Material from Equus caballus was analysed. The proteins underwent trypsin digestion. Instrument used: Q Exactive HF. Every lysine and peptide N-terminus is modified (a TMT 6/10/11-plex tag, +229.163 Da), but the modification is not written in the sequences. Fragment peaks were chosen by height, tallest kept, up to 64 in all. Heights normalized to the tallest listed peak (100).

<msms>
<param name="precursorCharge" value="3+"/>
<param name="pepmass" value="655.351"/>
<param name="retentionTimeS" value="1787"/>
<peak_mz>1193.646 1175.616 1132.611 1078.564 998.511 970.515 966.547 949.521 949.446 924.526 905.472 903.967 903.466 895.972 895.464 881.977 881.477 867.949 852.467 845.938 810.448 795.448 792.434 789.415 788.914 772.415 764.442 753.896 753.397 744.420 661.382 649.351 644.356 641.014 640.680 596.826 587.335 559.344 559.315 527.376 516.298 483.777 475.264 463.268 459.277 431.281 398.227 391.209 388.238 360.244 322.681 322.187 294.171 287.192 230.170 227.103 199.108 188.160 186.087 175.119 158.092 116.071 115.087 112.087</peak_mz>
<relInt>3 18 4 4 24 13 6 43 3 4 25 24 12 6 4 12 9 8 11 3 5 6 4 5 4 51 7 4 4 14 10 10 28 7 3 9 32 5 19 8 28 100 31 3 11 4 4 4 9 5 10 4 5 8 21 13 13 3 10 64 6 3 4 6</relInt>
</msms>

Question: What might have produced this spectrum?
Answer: GTAGAGQPEPGPRPTSVR - 99%

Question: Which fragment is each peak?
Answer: imm(R-NH3) at 112.09; y1-NH3 at 158.09; y1 at 175.12; int(GQ) at 186.09; int(PT) at 199.11; int(PE) at 227.10; cleaved tag at 230.17; b1 at 287.19; a2 at 360.24; b2 at 388.24; y7-NH3 2+ at 398.23; a3 at 431.28; b3 at 459.28; y9-NH3 2+ at 475.26; y9 2+ at 483.78; b4 at 516.30; y5 at 559.32; a5 at 559.34; b5 at 587.34; y11 2+ at 596.83; b6 at 644.36; precursor-H2O 3+ at 649.35; a7 at 744.42; y15 2+ at 753.40; y15 2+ iso1 at 753.90; b7 at 772.42; y16 2+ at 788.91; y16 2+ iso1 at 789.42; y7-NH3 at 795.45; b16 2+ at 845.94; y9-NH3 at 949.52; y9 at 966.55; a9 at 970.52; b9 at 998.51; y11-NH3 at 1175.62

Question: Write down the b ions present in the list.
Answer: b1, b2, b3, b4, b5, b6, b7, b9 and b16.

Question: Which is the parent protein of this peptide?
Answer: Enoyl-CoA hydratase domain-containing protein 3, mitochondrial (ECHDC3, A0A5F5PHP4), residues 35 to 52.

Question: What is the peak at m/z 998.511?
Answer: m/z 998.511 is identified as b9, representing the first 9 residues (GTAGAGQPE), charge 1+.

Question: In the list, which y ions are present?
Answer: y1, y5, y9, y11, y15 and y16.